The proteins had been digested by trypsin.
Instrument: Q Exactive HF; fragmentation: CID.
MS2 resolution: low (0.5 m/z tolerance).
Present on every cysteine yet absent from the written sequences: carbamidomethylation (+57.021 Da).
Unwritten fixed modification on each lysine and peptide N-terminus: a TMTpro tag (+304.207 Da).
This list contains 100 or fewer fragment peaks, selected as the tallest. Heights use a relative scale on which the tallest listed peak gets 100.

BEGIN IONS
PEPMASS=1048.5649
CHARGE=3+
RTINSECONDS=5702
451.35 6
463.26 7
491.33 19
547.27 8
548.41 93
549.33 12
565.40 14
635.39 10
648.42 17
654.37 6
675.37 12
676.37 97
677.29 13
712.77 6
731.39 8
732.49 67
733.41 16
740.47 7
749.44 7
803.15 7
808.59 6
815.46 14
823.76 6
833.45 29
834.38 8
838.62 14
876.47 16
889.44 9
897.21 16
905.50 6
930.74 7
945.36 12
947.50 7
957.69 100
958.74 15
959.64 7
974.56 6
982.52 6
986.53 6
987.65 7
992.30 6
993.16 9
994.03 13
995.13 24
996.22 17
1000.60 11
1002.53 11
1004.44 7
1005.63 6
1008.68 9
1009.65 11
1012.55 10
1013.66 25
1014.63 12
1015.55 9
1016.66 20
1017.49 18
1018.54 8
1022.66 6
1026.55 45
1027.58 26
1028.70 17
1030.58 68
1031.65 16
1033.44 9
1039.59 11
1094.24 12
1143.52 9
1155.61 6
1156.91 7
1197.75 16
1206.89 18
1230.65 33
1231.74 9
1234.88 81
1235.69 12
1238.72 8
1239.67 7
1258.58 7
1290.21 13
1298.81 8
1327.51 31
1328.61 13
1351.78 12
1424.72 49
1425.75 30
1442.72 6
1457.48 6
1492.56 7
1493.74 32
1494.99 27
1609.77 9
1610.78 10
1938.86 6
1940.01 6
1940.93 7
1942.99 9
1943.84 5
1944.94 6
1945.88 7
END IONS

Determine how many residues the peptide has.
It has 24 residues.

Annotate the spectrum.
[(451.35, "y1+"), (463.26, "a1+"), (491.33, "b1+"), (548.41, "y2+"), (549.33, "y2+ isotope"), (635.39, "y3+"), (648.42, "a3+"), (676.37, "b3+"), (677.29, "b3+ isotope"), (732.49, "y4+"), (733.41, "y4+ isotope"), (803.15, "b12++"), (815.46, "y5-H2O+"), (833.45, "y5+"), (834.38, "y5+ isotope"), (897.21, "y14++"), (947.50, "y6+"), (957.69, "b15++"), (993.16, "b16++"), (995.13, "y16++"), (1026.55, "a7+ or y7-H2O+"), (1094.24, "y18++"), (1155.61, "b8+"), (1197.75, "b20-H2O++"), (1206.89, "b20++"), (1230.65, "y9+"), (1231.74, "y9+ isotope"), (1234.88, "y21++"), (1298.81, "b22++ or y22++"), (1327.51, "y23++"), (1351.78, "b10+"), (1424.72, "y11-H2O+"), (1442.72, "y11+")]

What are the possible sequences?
* WGQPPSPTPVPRPPDADPNTPSPK: very strong, 99%

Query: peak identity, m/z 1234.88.
It is y21++ at m/z 1234.88: the last 21 residues (PPSPTPVPRPPDADPNTPSPK), charge 2+.

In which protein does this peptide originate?
Chromodomain-helicase-DNA-binding protein 4 (CHD4, Q14839), residues 510 to 533.